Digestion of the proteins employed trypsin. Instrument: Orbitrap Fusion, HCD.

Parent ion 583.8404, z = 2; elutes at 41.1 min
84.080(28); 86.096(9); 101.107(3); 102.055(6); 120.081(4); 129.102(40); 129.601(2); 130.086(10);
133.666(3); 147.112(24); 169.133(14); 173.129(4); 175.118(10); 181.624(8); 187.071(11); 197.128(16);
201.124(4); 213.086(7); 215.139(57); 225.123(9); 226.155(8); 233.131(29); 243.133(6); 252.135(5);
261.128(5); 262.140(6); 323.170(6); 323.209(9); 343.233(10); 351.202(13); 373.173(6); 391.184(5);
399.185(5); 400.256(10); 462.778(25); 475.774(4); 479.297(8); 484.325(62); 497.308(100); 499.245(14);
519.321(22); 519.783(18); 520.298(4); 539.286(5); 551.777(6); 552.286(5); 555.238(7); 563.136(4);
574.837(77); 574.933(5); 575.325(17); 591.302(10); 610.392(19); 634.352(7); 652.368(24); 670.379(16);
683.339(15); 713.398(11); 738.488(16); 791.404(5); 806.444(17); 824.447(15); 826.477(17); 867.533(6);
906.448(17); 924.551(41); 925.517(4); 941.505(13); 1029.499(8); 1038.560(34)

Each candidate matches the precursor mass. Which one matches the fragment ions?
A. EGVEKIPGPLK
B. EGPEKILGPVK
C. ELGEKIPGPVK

Which one? C, ELGEKIPGPVK. Counting the matched b and y ions gives 3 for A, 6 for B and 13 for C.

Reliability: 99%
Fragment annotation:
147.112 → y1
343.233 → y3
400.256 → y4
497.308 → y5
610.392 → y6
738.488 → y7
867.533 → y8
924.551 → y9
462.778 → y9(2+)
519.321 → y10(2+)
243.133 → b2
670.379 → b6
824.447 → b8
129.102 → y1-H2O
130.086 → y1-NH3
225.123 → b2-H2O
539.286 → b5-H2O
652.368 → b6-H2O
806.444 → b8-H2O
102.055 → a1
215.139 → a2
574.837 → prec-H2O(2+)
575.325 → prec-NH3(2+)
169.133 → internal PV-CO
187.071 → internal GE
197.128 → internal PV
252.135 → internal PGP
351.202 → internal PGPV
84.080 → imm. K-NH3
86.096 → imm. L/I
101.107 → imm. K
Probable co-eluting peptide: KPDLNDPVLR, charge 2, m/z 583.83; its peaks: y1 175.118, b2 226.155, y4 484.325, b6 683.339, y6 713.398, y7 826.477, y8 941.505, y9 1038.560